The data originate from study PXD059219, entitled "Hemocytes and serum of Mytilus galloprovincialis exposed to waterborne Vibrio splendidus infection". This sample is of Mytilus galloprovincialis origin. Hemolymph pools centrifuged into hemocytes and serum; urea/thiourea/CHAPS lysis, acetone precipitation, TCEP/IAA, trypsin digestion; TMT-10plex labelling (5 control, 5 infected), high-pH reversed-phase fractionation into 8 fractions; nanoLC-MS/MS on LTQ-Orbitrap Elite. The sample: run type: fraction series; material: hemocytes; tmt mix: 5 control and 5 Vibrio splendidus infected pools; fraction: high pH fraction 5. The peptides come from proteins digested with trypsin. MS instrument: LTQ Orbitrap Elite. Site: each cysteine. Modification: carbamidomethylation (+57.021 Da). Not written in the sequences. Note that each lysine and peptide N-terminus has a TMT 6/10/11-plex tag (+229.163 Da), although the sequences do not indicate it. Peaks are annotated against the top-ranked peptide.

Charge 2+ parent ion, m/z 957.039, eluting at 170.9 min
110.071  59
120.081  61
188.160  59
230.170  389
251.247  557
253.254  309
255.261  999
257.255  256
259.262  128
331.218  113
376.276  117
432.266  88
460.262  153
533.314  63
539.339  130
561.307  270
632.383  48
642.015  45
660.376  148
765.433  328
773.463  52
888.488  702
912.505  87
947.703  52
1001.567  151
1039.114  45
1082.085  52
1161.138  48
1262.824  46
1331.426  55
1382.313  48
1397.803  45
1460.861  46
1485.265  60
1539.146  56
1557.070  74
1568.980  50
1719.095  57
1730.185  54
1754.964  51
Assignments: 376.276 [y1 +K] | 539.339 [y2 +Y] | 765.433 [y4 +PE] | 912.505 [y5 +F] | 331.218 [b1 +T] | 460.262 [b2 +E] | 561.307 [b3 +T] | 660.376 [b4 +V] | 773.463 [b5 +L] | 888.488 [b6 +D] | 1001.567 [b7 +L] | 432.266 [a2] | 533.314 [a3] | 632.383 [a4] | 120.081 [F immonium] | 230.170 [tag ion]
Candidate peptides: {"TETVLDLFPEYK": "99%"}
Mods: only the fixed ones
Monoisotopic mass: 1912.0599 Da
Bond coverage: 10 of 11
Neutral mass: 1912.063 Da
Residues whose order the peaks leave open: P9-E10